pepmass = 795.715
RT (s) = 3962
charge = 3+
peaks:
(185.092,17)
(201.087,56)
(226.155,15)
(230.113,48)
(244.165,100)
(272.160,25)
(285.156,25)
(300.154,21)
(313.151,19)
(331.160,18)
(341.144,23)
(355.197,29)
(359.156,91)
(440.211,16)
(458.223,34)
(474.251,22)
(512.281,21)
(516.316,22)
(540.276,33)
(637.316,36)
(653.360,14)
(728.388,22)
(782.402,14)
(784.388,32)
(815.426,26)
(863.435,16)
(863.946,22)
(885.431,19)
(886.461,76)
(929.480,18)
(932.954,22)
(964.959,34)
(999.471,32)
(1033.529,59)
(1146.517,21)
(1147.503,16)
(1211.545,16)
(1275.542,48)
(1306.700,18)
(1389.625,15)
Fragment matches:
y2 244.165
b4 359.156
internal AE 201.087
y10 1275.542
b3 230.113
y5 637.316
b5 458.223
y8 999.471
y6 784.388
y3-H2O 355.197
b4-H2O 341.144
y4 474.251
internal AEV 300.154
y9 1146.517
y7 885.431
internal PSGA 313.151
a4 331.160
internal PS 185.092
b5-H2O 440.211
y2-H2O 226.155
Sequences that fit:
- SAAEVPSGAGGLLEM[+15.9949]NTFYTEPK | 99%
Modified residues: oxidation on M15
Molecular formula: C104H161N25O37S
Matched intensity: 58%
Bonds covered: 11 of 22
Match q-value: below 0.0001
Observed mass: 2384.123 Da

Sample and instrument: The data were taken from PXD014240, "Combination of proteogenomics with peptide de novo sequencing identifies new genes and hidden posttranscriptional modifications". Sampled organism(s): Sordaria macrospora. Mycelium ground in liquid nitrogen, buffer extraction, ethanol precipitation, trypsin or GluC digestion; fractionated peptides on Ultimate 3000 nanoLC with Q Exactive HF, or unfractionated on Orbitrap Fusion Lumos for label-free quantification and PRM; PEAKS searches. Sample details: strain: R19027 (wild type); genotype: wild type; genome: PRJNA391581; material: mycelium; time: 7 days; medium: BMM liquid medium; method: trypsin digestion, pH 8. Digestion: trypsin.